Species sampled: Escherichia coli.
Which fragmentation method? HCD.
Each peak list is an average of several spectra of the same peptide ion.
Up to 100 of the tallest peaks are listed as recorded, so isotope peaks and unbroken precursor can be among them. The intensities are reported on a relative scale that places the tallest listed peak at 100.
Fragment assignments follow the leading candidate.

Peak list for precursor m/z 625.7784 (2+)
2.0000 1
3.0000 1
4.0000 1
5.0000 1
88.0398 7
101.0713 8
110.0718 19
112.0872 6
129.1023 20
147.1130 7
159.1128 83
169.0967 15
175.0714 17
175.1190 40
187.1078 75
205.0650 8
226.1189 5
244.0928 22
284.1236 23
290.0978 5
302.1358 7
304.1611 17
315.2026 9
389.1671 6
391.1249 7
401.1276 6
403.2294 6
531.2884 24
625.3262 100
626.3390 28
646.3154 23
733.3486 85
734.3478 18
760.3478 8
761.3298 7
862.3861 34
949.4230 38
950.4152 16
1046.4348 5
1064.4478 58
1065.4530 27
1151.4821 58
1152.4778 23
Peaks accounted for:
733.3486,y6
159.1128,a2
187.1078,b2
1064.4478,y9
1151.4821,y10
175.1190,y1
949.4230,y8
862.3861,y7
1065.4530,y9 iso1
531.2884,y4
646.3154,y5
1152.4778,y10 iso1
284.1236,b3-18
244.0928,internal DQ
734.3478,y6 iso1
304.1611,y2
950.4152,y8 iso1
169.0967,b2-18
101.0713,imm(Q)
302.1358,b3
88.0398,imm(D)
112.0872,imm(R-17)
389.1671,b4
403.2294,y3
1046.4348,y9-18
290.0978,internal SDS
Putative IDs:
1. VSDSQ(+0.98)SDQVER, firm, 99%
Modified residues: deamidation on Q5 | Protein: Dihydroxy-acid dehydratase (ilvD, P05791) | Location: 176-186 | Taxon: Escherichia coli